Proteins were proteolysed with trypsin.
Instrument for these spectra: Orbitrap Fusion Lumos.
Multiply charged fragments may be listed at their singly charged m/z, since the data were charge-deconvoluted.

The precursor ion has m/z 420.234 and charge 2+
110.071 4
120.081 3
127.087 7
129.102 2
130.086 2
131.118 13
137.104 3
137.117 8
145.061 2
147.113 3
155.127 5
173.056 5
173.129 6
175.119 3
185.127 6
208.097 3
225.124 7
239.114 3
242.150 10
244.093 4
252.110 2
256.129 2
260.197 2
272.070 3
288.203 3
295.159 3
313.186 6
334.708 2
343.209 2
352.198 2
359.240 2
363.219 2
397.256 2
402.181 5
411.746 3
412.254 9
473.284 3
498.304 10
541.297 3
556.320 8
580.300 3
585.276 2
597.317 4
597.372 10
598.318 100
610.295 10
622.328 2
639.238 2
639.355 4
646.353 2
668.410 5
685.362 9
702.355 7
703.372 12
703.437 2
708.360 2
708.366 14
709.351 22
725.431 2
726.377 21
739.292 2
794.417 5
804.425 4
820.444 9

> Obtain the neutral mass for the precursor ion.
Multiplying (m/z − 1.00728) by 2 gives a neutral mass of 838.453 Da.

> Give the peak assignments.
b6 = 598.32, y7-NH3 = 709.35, y7 = 726.38, y7-H2O = 708.37, b2 = 242.15, b2-NH3 = 225.12, y1 = 185.13, y3 = 313.19, int(GD) = 173.06, y5 = 541.30, int(GD-CO) = 145.06

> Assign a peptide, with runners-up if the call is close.
- IQGDLAGR[Label:13C(6)15N(4)] - 99%